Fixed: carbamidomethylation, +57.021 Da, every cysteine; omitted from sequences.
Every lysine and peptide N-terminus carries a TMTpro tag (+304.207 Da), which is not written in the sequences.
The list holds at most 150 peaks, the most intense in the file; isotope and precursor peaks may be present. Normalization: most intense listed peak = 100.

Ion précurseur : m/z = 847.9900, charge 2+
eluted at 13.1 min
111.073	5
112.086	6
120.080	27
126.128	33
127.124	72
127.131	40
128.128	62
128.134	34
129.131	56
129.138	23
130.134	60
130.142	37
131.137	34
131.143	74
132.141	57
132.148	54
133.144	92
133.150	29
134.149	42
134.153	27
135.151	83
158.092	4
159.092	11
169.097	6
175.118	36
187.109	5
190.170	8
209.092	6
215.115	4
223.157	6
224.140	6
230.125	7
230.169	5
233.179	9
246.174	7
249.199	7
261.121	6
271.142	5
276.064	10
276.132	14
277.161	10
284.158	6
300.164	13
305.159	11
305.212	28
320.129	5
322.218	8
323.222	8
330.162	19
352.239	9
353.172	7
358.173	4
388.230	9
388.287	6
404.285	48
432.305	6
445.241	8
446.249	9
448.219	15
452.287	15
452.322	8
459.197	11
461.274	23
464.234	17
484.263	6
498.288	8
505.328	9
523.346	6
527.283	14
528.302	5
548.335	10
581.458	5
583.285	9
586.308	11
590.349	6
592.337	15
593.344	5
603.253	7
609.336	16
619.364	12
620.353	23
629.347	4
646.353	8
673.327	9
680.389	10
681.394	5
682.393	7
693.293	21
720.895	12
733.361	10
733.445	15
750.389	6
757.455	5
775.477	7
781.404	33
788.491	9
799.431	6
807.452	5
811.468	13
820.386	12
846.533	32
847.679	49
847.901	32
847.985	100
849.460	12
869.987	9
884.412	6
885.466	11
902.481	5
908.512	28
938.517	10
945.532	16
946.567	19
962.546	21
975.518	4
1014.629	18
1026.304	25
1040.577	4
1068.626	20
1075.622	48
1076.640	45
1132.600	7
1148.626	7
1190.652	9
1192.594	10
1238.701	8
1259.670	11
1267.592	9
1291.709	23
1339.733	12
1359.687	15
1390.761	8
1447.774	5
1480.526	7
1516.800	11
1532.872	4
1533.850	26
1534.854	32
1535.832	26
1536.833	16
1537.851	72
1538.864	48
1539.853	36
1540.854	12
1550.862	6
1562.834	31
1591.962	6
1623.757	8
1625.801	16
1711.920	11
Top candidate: VTDIIVSFQAAAR
Reliability: 0.99
Next best: -
PTMs: only the fixed ones
Theoretical neutral mass: 1693.9688 Da
Precursor error: -2.0 ppm
Share of listed intensity explained: 46%
Bond coverage: 7 of 12
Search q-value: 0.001
Source protein: Myosin-14 (MYH14, Q7Z406)
Location: 803-815
Taxon: Homo sapiens
Neutral mass: 1693.965 Da
Assignments:
175.118 y1
388.230 y4
750.389 y7
962.546 y9
1075.622 y10
1190.652 y11
1291.709 y12
646.353 y12^2
404.285 b1
505.328 b2
620.353 b3
733.445 b4
158.092 y1-NH3
300.164 y3-NH3
733.361 y7-NH3
945.532 y9-NH3
1014.629 b7-H2O
271.142 internal QAA
112.086 Imm-R-NH3
120.080 Imm-F
305.212 intact tag
126.128 reporter ion
127.124 reporter ion
127.131 reporter ion
128.128 reporter ion
128.134 reporter ion
129.131 reporter ion
129.138 reporter ion
130.134 reporter ion
130.142 reporter ion
131.137 reporter ion
131.143 reporter ion
132.141 reporter ion
132.148 reporter ion
133.144 reporter ion
133.150 reporter ion
134.149 reporter ion
134.153 reporter ion
135.151 reporter ion

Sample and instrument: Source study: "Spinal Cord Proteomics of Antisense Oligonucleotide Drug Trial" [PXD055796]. Sampled organism(s): Homo sapiens. The digestion used trypsin. Setup: Orbitrap Astral, HCD.